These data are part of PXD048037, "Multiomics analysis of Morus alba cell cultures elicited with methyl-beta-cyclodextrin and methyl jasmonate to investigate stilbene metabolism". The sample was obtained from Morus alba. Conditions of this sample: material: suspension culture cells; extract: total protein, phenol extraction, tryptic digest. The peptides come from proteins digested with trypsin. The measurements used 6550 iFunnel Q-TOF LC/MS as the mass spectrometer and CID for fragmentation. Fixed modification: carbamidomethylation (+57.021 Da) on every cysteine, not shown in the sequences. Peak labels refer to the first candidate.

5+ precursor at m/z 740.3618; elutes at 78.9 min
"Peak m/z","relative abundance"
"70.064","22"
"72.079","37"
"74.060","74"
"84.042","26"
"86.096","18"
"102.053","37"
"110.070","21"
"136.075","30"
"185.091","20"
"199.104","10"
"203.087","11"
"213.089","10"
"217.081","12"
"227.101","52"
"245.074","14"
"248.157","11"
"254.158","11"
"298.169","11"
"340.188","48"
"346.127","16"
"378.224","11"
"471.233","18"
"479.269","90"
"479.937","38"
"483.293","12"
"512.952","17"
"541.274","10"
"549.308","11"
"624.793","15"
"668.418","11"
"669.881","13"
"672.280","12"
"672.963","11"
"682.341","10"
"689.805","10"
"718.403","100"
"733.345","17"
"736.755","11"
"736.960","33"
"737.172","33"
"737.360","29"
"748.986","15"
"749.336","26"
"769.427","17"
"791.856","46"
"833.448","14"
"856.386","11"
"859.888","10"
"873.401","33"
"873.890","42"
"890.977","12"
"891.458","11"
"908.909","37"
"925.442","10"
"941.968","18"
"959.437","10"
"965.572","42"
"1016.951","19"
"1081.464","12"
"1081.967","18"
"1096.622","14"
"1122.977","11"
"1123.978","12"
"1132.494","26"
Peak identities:
- 74.060: y1^2
- 248.157: y2
- 668.418: y6
- 378.224: y7^2
- 965.572: y9
- 483.293: y9^2
- 1096.622: y10
- 669.881: y12^2
- 718.403: y13^2
- 479.269: y13^3
- 512.952: y14^3
- 833.448: y15^2
- 890.977: y16^2
- 254.158: b2
- 682.341: b6
- 925.442: b9
- 689.805: b13^2
- 791.856: b15^2
- 873.401: b16^2
- 908.909: b17^2
- 959.437: b18^2
- 1016.951: b19^2
- 1081.464: b20^2
- 1122.977: b21-H2O^2
- 736.755: p-H2O^5
- 736.960: p-NH3^5
- 217.081: internal TD
- 227.101: internal PE
- 340.188: internal PEL
- 346.127: internal TDE
- 70.064: imm P
- 72.079: imm V
- 86.096: imm L/I
- 110.070: imm H
- 136.075: imm Y
- 1081.967: b20^2 iso1
Top candidate: RPEEIGAGDQGHMFGYATDETPELMPLSHVLATK, probability 0.99
PTMs: none; Precursor mass error: +4.7 ppm; Bond coverage: 18 of 33; From protein: S-adenosylmethionine synthase (L484_025140, W9RAW2); Neutral mass: 3696.773 Da; Order not shown by the fragments: R1-P2, E3-G6, A7-D9, Q10-M13, F14-G15, E23-L24, P26-L27, H29-A32